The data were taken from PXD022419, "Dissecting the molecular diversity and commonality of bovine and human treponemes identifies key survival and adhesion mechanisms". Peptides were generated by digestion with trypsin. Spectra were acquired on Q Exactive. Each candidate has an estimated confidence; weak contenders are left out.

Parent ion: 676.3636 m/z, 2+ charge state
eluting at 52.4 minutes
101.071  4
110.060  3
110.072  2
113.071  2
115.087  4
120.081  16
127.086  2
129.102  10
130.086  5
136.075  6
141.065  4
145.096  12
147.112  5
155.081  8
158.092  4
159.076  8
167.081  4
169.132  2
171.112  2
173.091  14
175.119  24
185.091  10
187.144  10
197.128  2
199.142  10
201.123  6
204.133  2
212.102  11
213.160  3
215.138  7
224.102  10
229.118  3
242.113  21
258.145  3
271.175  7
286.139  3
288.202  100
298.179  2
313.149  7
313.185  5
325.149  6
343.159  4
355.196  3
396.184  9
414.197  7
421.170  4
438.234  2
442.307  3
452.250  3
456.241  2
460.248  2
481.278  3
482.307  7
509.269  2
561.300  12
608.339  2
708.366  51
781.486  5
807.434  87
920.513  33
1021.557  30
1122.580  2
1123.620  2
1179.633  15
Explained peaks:
mz,ion
175.119,y1 +R
288.202,y2 +I
460.248,y4 +GD
561.300,y5 +T
708.366,y6 +F
807.434,y7 +V
920.513,y8 +I
1021.557,y9 +T
1179.633,y11 +GT
173.091,b2 +AT
158.092,y1-NH3
271.175,y2-NH3
452.250,y8-NH3²⁺
155.081,b2-H2O
212.102,b3-H2O
313.149,b4-H2O
414.197,b5-H2O
145.096,a2
141.065,internal TG-H2O
159.076,internal TG
187.144,internal TI-CO
197.128,internal TI-H2O
201.123,internal DI-CO
213.160,internal IV
215.138,internal TI
229.118,internal DI
286.139,internal GDI
421.170,internal FTGD
120.081,Imm-F
Call: ATGTTIVFTGDIR [high, 99%]
Monoisotopic mass: 1350.7143 Da
Mass error: -1.2 ppm
Share of listed intensity explained: 74%
Bonds covered: 9 of 12
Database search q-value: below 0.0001
Source protein: Uncharacterized protein (HMPREF9195_01905, A0AA87TEF7)
Observed mass: 1350.713 Da
Order not shown by the fragments: A1-T2, G3-T4, G10-D11